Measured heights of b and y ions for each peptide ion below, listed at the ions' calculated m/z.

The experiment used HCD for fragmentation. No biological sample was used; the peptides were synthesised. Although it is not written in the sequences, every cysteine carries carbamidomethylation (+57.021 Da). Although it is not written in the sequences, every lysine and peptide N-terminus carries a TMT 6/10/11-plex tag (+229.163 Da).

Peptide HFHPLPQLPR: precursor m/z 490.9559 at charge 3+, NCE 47
175.119 28 y1
184.118 2 b1²⁺
193.132 1 y3²⁺
272.172 22 y2
305.687 4 y5²⁺
326.182 9 b3²⁺
367.229 100 b1
374.708 2 b4²⁺
385.256 10 y3
513.314 13 y4
514.298 54 b2
610.367 50 y5
651.356 15 b3
723.451 4 y6
820.504 8 y7

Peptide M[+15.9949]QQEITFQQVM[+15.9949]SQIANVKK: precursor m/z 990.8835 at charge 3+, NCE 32
367.270 13 y2²⁺
376.276 60 y1
377.206 20 b1
416.805 7 y3²⁺
473.826 27 y4²⁺
505.264 13 b2
509.345 47 y5²⁺
565.887 33 y6²⁺
629.916 20 y7²⁺
633.323 13 b3
673.432 33 y8²⁺
733.534 60 y2
746.950 27 y9²⁺
762.365 33 b4
796.484 20 y10²⁺
832.602 13 y3
860.513 20 y11²⁺
875.449 67 b5
924.542 27 y12²⁺
946.645 47 y4
976.497 53 b6
1017.682 100 y5
1048.601 20 y14²⁺
1123.566 20 b7
1130.766 40 y6
1251.624 20 b8
1258.825 7 y7
1345.857 27 y8
1478.751 13 b10
1492.892 7 y9

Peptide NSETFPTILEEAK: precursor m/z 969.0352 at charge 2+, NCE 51
344.213 94 b1
376.276 22 y1
431.245 64 b2
447.313 16 y2
560.288 100 b3
576.355 5 y3
661.335 39 b4
705.398 3 y4
808.404 10 b5
818.482 2 y5
905.457 1 b6
1006.504 1 b7

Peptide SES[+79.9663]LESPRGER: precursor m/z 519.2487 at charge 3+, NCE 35
175.119 30 y1
307.672 17 y5²⁺
317.202 3 b1
351.188 100 y6²⁺
361.183 7 y3
415.709 8 y7²⁺
446.245 8 b2
472.251 24 y8²⁺
614.337 2 y5
855.370 2 b5

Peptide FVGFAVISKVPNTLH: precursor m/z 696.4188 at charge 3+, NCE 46
156.077 100 y1
269.161 9 y2
370.208 3 y3
377.239 31 b1
476.307 14 b2
533.328 25 b3
581.304 4 y5
680.397 33 b4
704.430 13 y11²⁺
751.434 42 b5
753.976 4 b10²⁺
850.502 20 b6
963.586 6 b7
1050.619 3 b8